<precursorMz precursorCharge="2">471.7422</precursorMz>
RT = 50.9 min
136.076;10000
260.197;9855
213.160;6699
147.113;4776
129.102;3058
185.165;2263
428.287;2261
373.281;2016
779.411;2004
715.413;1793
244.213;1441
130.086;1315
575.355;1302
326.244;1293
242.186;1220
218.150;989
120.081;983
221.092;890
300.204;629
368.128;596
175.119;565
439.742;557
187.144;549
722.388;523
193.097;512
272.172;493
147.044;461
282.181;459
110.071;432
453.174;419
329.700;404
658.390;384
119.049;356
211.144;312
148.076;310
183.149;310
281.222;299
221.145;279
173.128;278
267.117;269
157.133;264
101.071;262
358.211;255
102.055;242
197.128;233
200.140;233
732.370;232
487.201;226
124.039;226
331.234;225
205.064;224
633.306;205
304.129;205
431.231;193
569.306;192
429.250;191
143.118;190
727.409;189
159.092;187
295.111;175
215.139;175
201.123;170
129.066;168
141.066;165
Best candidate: YGM[Oxidation]FPLAK [very high]
Elemental formula: C45H67N9O11S; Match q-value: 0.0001; Source protein: Ankyrin repeat protein, putative (EHI_155190, C4LW73); Protein positions: 615-622; Precursor neutral mass: 941.470 Da; Residues the ladder does not order: none
Labelled peaks:
- F immonium, 120.081
- y1-H2O, 129.102
- y1-NH3, 130.086
- Y immonium, 136.076
- y1, 147.113
- a2, 193.097
- y2-H2O, 200.140
- y2-NH3, 201.123
- y2, 218.150
- b2, 221.092
- int PLA, 282.181
- b3-CH4SO, 304.129
- y3, 331.234
- int FPL, 358.211
- b3, 368.128
- y4, 428.287
- int FPLA, 429.250
- p-CH4SO^2, 439.742
- y5, 575.355
- y6-CH4SO, 658.390
- y7-CH4SO, 715.413
- y6, 722.388
- b7-CH4SO, 732.370
- y7, 779.411

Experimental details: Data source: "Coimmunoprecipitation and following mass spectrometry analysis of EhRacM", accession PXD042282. organism=Entamoeba histolytica HM-1:IMSS. Protein digestion was performed with trypsin. Mass spectrometer: Orbitrap Fusion Lumos.